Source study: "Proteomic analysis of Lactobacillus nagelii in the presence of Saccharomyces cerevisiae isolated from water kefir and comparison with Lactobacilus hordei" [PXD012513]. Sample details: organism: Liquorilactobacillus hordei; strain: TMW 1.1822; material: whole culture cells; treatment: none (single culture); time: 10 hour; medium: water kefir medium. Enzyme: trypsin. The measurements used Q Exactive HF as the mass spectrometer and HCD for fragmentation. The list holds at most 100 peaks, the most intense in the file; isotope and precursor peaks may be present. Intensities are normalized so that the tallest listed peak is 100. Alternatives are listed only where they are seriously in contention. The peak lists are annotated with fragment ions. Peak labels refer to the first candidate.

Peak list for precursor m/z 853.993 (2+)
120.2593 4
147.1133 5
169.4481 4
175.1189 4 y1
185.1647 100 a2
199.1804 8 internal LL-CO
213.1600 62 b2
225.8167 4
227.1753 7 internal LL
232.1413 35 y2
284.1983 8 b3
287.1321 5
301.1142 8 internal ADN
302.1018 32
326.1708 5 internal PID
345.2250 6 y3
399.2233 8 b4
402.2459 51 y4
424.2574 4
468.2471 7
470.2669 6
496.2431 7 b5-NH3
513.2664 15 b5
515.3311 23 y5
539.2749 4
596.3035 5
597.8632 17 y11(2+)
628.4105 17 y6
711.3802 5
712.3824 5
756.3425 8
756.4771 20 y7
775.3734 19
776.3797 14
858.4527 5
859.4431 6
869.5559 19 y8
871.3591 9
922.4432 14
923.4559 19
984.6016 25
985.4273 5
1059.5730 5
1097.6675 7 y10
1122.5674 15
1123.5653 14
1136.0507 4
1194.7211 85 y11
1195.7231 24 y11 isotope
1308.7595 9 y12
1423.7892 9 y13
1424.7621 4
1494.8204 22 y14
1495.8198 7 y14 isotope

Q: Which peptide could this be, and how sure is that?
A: VIADNPIDLQLLGIGR
Conf.: near certain
Runners-up: none in contention

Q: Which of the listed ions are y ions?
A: y1, y2, y3, y4, y5, y6, y7, y8, y10, y11, y12, y13 and y14.

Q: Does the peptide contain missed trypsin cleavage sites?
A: No site was missed.

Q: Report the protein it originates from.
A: Glucosamine-6-phosphate deaminase (nagB, A0A3S6QMI4, Liquorilactobacillus hordei), residues 112 to 127.

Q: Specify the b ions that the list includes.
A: b2, b3, b4 and b5.